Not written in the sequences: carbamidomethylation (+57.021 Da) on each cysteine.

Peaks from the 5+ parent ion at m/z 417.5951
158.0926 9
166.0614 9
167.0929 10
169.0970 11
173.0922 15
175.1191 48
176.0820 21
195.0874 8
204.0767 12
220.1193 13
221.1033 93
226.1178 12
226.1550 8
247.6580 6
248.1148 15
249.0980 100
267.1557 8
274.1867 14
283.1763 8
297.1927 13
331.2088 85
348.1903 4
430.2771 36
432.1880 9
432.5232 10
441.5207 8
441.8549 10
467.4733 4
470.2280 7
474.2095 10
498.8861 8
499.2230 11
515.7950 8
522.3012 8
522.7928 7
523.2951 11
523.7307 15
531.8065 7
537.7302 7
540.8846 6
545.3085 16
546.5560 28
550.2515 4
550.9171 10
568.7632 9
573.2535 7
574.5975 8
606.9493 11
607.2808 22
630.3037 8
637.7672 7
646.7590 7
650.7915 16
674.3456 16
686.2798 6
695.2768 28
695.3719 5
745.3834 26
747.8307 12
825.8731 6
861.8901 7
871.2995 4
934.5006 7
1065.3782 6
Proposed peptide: QHPAGVGHSNCGHAEDVGVR 99%
Precursor error: -0.5 ppm
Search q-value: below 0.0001
Protein match: SRCR domain-containing protein (NEMVEDRAFT_v1g43311, A7SUV4)
Protein positions: 83-102
Observed mass: 2082.939 Da
Peaks accounted for: 158.0926: y1-NH3; 167.0929: int GH-CO; 169.0970: int PA; 175.1191: y1; 195.0874: int GH; 226.1178: int PAG; 248.1148: b2-H2O; 249.0980: b2-NH3; 274.1867: y2; 331.2088: y3; 430.2771: y4; 474.2095: b5-NH3; 498.8861: y14^3; 499.2230: y14^3 13C; 545.3085: y5; 550.2515: y10^2; 550.9171: y16^3; 573.2535: b11^2; 574.5975: y17^3; 606.9493: y18^3; 607.2808: y11^2; 630.3037: b7-NH3; 650.7915: y12^2; 674.3456: y6; 745.3834: y7; 747.8307: y14^2; 825.8731: y16^2

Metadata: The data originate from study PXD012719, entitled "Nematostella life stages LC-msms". Organism: Nematostella vectensis. Proteolysis was carried out with trypsin. Run on Q Exactive, fragmented with HCD.